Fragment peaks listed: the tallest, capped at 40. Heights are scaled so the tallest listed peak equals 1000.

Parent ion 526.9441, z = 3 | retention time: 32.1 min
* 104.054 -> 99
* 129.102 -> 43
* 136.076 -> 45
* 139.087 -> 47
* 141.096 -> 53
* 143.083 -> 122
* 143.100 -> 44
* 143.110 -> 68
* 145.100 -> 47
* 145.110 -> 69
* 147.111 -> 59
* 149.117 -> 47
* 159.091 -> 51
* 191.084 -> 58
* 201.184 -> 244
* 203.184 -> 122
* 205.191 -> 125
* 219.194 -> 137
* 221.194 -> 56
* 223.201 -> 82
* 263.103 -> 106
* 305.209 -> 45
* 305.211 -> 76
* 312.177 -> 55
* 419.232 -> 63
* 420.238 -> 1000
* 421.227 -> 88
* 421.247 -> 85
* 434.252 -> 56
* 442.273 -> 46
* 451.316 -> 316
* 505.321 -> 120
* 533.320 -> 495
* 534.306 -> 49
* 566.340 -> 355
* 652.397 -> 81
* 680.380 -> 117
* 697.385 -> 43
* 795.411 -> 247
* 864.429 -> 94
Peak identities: y1 = 451.316 | y2 = 566.340 | y3 = 697.385 | b1 = 420.238 | b2 = 533.320 | b3 = 680.380 | b4 = 795.411 | b5-H2O = 864.429 | a2 = 505.321 | a3 = 652.397 | int FD = 263.103 | imm M = 104.054 | intact tag = 305.211
Proposed peptides: {"(+304.21)-DLFDSMDK(+304.21)": 0.99}
PTMs: an iTRAQ 8-plex tag on the N-terminus and an iTRAQ 8-plex tag on K8
Formula: C55[13C]14H111N15[15N]2O22S
Theoretical neutral mass: 1577.8221 Da
Precursor mass error: -7.3 ppm
Share of listed intensity explained: 61%
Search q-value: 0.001
Precursor neutral mass: 1577.810 Da

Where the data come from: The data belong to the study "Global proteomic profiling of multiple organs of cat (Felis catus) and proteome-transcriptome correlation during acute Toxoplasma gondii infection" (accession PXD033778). Material from Felis catus was analysed. Sample conditions: time: 7 days post-infection. Cleavage enzyme: trypsin. Instrument: TripleTOF 5600.